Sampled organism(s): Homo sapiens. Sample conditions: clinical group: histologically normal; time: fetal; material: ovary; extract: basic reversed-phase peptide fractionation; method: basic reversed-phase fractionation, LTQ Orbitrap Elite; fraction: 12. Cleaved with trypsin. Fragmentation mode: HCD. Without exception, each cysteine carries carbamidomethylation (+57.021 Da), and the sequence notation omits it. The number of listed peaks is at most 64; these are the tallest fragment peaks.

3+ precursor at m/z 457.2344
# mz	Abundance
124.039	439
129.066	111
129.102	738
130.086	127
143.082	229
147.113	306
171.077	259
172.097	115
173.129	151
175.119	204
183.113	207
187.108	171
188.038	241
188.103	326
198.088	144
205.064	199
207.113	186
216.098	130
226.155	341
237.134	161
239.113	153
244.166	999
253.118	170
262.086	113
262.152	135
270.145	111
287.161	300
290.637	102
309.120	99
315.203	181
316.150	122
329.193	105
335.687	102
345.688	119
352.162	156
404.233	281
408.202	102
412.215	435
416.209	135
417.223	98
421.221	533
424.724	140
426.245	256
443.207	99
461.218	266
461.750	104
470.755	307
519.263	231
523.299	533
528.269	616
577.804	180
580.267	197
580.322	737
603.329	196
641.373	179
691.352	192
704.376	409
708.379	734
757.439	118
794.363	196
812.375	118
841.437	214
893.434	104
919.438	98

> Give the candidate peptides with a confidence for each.
1. NTVDVHTCKAPK (99%)

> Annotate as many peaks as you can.
129.102: y_1-H2O, 130.086: y_1-NH3, 147.113: y_1, 188.103: a_2, 198.088: b_2-H2O, 216.098: b_2, 226.155: y_2-H2O, 244.166: y_2, 315.203: y_3, 316.150: TVD internal, 352.162: DVH internal, 412.215: y_7-H2O 2+, 421.221: y_7 2+, 461.218: TCKA internal, 461.750: y_8-H2O 2+, 470.755: y_8 2+, 519.263: y_9-H2O 2+, 528.269: y_9 2+, 577.804: y_10 2+, 603.329: y_5, 704.376: y_6, 841.437: y_7

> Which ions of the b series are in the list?
b2.

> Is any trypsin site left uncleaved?
1 skipped, after K9.

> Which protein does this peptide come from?
Protein Wnt-2b (WNT2B, Q93097), residues 372 to 383.